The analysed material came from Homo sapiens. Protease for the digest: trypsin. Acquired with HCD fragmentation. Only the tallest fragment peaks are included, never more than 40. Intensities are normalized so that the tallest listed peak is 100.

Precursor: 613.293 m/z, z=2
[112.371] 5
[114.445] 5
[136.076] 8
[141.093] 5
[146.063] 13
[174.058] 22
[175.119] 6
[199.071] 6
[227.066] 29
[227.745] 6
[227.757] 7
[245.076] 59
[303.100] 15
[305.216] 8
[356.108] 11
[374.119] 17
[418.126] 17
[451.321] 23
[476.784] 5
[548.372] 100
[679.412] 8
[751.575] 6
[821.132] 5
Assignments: 146.063 is a1 | 174.058 is b1 | 227.066 is int. ED-H2O | 245.076 is int. ED | 303.100 is b2 | 305.216 is whole tag | 356.108 is int. EDE-H2O | 374.119 is int. EDE | 418.126 is b3 | 451.321 is y1 | 548.372 is y2 | 679.412 is y3
ID: [+42.0106]-MEDEMPK[+304.2071]
Confidence: 99%
Matched intensity: 83%
Bond coverage: 6 of 6
Precursor neutral mass: 1224.571 Da